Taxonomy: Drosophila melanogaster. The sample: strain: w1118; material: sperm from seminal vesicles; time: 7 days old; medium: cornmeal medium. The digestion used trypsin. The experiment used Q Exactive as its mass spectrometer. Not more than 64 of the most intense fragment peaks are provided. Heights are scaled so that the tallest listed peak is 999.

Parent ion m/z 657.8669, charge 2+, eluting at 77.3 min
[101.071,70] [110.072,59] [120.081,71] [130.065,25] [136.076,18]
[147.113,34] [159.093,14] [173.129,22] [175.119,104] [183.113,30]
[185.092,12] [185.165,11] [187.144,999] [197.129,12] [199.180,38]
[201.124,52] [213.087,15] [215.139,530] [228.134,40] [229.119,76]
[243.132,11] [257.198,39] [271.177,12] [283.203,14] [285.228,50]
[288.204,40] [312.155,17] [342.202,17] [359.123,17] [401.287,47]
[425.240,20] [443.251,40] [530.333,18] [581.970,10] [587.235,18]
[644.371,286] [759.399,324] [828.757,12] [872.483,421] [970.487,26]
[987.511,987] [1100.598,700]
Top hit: TLIDLDNEILR
Certainty: 99%
Modifications: none | Molecular formula: C57H99N15O20 | Monoisotopic mass: 1313.7191 Da | Explained intensity: 88% | Bond coverage: 9 of 10 | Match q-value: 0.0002 | Neutral mass: 1313.719 Da | Residues the ladder does not order: T1-L2
Explained peaks: y1 175.12 | y2 288.20 | y3 401.29 | y4 530.33 | y5 644.37 | y6 759.40 | y7 872.48 | y8 987.51 | y9 1100.60 | b2 215.14 | b4 443.25 | y2-NH3 271.18 | y8-NH3 970.49 | b2-H2O 197.13 | b4-H2O 425.24 | a2 187.14 | ID-CO internal 201.12 | ID internal 229.12 | EI internal 243.13 | LID internal 342.20 | DNE internal 359.12